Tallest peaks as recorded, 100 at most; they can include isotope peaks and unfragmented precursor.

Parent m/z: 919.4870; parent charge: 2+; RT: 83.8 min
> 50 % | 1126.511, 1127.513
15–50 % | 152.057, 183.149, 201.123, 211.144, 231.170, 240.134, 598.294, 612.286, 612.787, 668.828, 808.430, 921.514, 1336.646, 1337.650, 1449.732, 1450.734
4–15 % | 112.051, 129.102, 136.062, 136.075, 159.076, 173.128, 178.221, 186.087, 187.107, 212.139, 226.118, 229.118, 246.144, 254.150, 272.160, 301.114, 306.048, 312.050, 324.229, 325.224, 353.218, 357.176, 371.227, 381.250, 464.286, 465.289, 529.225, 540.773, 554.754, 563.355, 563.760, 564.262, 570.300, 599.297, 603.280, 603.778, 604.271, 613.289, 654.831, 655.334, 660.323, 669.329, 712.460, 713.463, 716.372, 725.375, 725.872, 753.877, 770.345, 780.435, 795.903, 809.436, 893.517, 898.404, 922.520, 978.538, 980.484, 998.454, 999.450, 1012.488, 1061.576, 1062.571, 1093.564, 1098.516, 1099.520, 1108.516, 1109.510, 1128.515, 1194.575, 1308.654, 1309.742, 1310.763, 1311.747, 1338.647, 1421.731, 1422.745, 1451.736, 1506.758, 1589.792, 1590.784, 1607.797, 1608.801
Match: DLQGDPRESQPLLGTVI
Assignment confidence: 0.99
PTMs: none | Chemical formula: C79H132N22O28 | Theoretical neutral mass: 1836.9581 Da | Intensity explained: 68% | Taxon: Homo sapiens
Interpreted peaks: int. GT (159.076); int. PL-CO (183.149); int. QG (186.087); a2 (201.123); int. PL (211.144); int. QP (226.118); b2 (229.118); y2 (231.170); int. LGT-H2O (254.150); int. LGT (272.160); int. QGD (301.114); int. PLL (324.229); b3 (357.176); y4-H2O (371.227); int. PLLG (381.250); b5 (529.225); b10-H2O++ (554.754); b10++ (563.760); b10++ M+1 (564.262); int. PRESQ (598.294); int. PRESQ M+1 (599.297); b11-H2O++ (603.280); b11-NH3++ (603.778); b11++ (612.286); b11++ M+1 (612.787); b11++ M+2 (613.289); b12++ (668.828); b12++ M+1 (669.329); y7 (712.460); y7 M+1 (713.463); b13++ (725.375); b13++ M+1 (725.872); b14++ (753.877); b9 (998.454); b9 M+1 (999.450); a10 (1098.516); a10 M+1 (1099.520); b10 (1126.511); b10 M+1 (1127.513); b10 M+2 (1128.515); a12 (1308.654); y12 (1309.742); b12 (1336.646); b12 M+1 (1337.650); b12 M+2 (1338.647); a13 (1421.731); a13 M+1 (1422.745); b13 (1449.732); b13 M+1 (1450.734); b13 M+2 (1451.736); b14 (1506.758); b15-H2O (1589.792); b15-H2O M+1 (1590.784); b15 (1607.797); b15 M+1 (1608.801)

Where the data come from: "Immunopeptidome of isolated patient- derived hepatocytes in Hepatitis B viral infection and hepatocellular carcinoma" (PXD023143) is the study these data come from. The sample was taken from Homo sapiens. No protease digestion was performed before the peptides were measured. Fragmentation was carried out by HCD, with Orbitrap Fusion Lumos as the instrument.